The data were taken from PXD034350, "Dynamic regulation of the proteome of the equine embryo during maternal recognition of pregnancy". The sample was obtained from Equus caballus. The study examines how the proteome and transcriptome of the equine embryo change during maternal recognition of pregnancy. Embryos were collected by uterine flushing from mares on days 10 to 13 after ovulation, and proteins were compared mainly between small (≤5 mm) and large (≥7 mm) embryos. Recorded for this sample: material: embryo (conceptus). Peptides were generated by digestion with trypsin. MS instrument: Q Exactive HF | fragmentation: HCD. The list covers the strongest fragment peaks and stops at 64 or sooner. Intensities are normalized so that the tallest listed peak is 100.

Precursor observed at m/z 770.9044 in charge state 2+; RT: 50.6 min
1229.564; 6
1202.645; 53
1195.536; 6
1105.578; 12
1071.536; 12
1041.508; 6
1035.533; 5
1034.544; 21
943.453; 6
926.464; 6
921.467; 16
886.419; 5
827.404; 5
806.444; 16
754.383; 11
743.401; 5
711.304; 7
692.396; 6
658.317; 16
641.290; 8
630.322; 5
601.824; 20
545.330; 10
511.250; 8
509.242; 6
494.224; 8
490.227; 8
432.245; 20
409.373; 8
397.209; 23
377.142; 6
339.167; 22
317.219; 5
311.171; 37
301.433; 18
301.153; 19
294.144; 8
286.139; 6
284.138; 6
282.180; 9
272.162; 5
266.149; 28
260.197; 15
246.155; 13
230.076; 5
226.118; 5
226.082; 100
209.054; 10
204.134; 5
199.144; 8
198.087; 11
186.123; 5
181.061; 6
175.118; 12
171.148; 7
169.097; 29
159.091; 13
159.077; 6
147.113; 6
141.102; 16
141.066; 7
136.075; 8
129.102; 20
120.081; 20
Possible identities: none found
Measured neutral mass: 1539.794 Da